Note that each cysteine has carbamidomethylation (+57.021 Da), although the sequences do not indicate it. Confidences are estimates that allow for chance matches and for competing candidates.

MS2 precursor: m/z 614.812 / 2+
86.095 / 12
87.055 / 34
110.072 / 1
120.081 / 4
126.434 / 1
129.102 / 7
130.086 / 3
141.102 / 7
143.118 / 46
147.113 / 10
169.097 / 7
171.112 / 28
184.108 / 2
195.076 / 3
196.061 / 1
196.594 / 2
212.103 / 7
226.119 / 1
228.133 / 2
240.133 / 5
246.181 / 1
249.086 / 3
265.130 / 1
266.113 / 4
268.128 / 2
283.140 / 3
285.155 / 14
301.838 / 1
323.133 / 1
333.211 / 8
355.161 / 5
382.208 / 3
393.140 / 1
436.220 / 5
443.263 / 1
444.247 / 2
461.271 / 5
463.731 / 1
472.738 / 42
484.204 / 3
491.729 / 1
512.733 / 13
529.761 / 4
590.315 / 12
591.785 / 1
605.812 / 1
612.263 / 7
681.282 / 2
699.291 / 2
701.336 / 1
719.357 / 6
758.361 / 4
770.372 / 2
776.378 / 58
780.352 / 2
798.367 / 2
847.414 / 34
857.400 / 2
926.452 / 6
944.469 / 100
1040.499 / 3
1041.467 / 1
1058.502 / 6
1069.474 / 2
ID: GLNPAGEEQSVK (confident, 99%)
Modifications: none | Molecular formula: C51H85N15O20 | Species: Sordaria macrospora | Order taken from the database: G1-L2
What each peak is: 147.11 (y1), 246.18 (y2), 333.21 (y3), 461.27 (y4), 590.32 (y5), 719.36 (y6), 776.38 (y7), 847.41 (y8), 944.47 (y9), 472.74 (y9^2), 1058.50 (y10), 529.76 (y10^2), 171.11 (b2), 285.16 (b3), 382.21 (b4), 129.10 (y1-H2O), 130.09 (y1-NH3), 443.26 (y4-H2O), 444.25 (y4-NH3), 758.36 (y7-H2O), 926.45 (y9-H2O), 463.73 (y9-H2O^2), 1040.50 (y10-H2O), 268.13 (b3-NH3), 436.22 (b5-NH3), 143.12 (a2), 605.81 (parent-H2O^2), 141.10 (int PA-CO), 169.10 (int PA), 184.11 (int NP-CO), 212.10 (int NP), 226.12 (int PAG), 228.13 (int LN), 283.14 (int NPA), 355.16 (int PAGE), 484.20 (int PAGEE), 612.26 (int PAGEEQ), 86.10 (imm(L/I)), 87.06 (imm(N))

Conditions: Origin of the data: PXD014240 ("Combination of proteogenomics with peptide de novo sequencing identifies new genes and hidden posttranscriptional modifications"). Origin (species): Sordaria macrospora. The sample: strain: R19027 (wild type); genotype: wild type; genome: PRJNA391581; material: mycelium; time: 7 days; medium: BMM liquid medium; method: trypsin digestion, pH 8. Protein digestion was performed with trypsin.